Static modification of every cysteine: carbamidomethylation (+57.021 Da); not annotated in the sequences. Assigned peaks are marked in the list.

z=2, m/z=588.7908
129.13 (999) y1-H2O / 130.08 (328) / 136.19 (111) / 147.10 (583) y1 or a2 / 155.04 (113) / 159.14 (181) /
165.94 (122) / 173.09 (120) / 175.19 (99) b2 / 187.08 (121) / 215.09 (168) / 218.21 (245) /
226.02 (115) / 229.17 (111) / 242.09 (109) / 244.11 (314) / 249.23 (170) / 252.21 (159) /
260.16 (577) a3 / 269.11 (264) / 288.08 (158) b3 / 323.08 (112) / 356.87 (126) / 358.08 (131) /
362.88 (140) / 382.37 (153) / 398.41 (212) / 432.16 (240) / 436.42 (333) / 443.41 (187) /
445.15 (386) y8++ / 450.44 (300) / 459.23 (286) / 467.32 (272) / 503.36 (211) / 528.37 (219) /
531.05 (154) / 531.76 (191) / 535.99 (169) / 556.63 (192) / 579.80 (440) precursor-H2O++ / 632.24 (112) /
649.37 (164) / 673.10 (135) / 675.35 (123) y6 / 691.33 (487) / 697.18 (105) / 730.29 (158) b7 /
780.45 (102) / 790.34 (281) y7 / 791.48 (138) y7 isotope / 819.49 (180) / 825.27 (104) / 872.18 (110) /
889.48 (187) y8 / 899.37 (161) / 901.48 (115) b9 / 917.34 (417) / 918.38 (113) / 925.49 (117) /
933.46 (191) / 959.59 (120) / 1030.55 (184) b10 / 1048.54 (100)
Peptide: SSIVDVENGEK
Assignment confidence: 0.99
Modified residues: none | Monoisotopic mass: 1175.5670 Da | Share of listed intensity explained: 33% | Species: Mycolicibacterium smegmatis | Measured neutral mass: 1175.567 Da | Order not fixed by the main ion series: V6-E7, N8-G9

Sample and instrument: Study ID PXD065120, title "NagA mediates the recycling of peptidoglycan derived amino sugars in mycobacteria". Origin (species): Mycolicibacterium smegmatis. The sample: material: whole cells; medium: Middlebrook 7H9; time: mid-exponential phase (OD600 0.8); genotype: nagA deletion mutant. Digested with trypsin. Analysis was carried out on Orbitrap Fusion. Fragment m/z values are accurate only to about 0.5.